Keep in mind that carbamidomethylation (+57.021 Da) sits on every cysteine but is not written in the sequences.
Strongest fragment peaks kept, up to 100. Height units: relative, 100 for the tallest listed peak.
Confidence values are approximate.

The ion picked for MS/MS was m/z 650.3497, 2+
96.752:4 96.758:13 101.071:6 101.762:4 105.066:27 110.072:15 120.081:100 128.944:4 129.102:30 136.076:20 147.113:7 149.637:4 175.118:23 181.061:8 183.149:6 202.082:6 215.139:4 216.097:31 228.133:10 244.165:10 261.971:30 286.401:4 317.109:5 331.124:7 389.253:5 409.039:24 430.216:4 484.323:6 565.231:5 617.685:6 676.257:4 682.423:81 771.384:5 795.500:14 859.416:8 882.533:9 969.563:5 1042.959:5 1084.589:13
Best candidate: SQDSSLPTPVIR
Confidence: very high, 99%
Calculated mass: 1298.6830 Da
Matched intensity: 35%
Bond coverage: 7 of 11
Source protein: PH domain-containing protein (TRIADDRAFT_52201, B3RM18)
Observed mass: 1298.685 Da
Residues the ladder does not order: S1-Q2, P7-T8, P9-I11
Fragment annotation: 682.423 [y6], 216.097 [b2], 175.118 [y1], 795.500 [y7], 1084.589 [y10], 882.533 [y8], 331.124 [b3], 484.323 [y4], 101.071 [Q immonium], 969.563 [y9], 389.253 [y7-H2O^2+]

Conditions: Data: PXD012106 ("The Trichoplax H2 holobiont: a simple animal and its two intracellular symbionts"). Sample species: Trichoplax sp. H2. The sample: material: whole animals. The peptides result from digestion with trypsin. Mass spectrometer: Q Exactive. Fragmentation method: HCD.